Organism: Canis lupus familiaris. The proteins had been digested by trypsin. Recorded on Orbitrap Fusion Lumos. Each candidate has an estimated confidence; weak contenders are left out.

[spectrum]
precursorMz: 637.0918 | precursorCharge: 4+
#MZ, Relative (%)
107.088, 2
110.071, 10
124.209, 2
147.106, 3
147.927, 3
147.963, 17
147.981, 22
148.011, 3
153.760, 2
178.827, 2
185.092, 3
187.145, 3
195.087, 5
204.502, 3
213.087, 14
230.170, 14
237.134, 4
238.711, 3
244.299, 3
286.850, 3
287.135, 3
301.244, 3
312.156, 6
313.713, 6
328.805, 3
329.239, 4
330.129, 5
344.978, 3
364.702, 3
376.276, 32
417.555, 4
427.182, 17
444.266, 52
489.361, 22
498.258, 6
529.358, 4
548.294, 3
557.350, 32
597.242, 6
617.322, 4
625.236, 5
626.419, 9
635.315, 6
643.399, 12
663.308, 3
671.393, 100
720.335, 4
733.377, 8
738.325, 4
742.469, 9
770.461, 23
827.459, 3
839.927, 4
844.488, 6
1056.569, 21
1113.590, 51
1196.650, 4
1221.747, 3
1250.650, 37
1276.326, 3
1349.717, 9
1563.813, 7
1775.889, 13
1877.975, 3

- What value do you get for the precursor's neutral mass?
  The value is 2544.338 Da, the product of (m/z − 1.00728) and 4.

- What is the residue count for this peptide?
  18 residues in total.

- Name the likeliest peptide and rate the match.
  1. (tmt)-VDINVPDVDVHGPDW(diox)HLK(tmt): probable, 90%

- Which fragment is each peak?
  y1 = 376.276 | y2 = 489.361 | y3 = 626.419 | y3(2+) = 313.713 | y4 = 844.488 | y6 = 1056.569 | y7 = 1113.590 | y8 = 1250.650 | y8(3+) = 417.555 | y9 = 1349.717 | y11 = 1563.813 | y12(2+) = 839.927 | y13 = 1775.889 | b1 = 329.239 | b2 = 444.266 | b3 = 557.350 | b4 = 671.393 | b5 = 770.461 | y4-NH3 = 827.459 | y7-H2O(2+) = 548.294 | a1 = 301.244 | a3 = 529.358 | a4 = 643.399 | a5 = 742.469 | internal-PD-CO = 185.092 | internal-HG = 195.087 | internal-PD = 213.087 | internal-VH = 237.134 | internal-VPD = 312.156 | internal-DVD = 330.129 | internal-PDVD = 427.182 | internal-PDVDVH = 663.308 | imm. H = 110.071 | cleaved tag = 230.170

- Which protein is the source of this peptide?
  AHNAK nucleoprotein (AHNAK, A0A8C0MJ24), residues 2998 to 3015 (not unique: other genes encoding it, 1).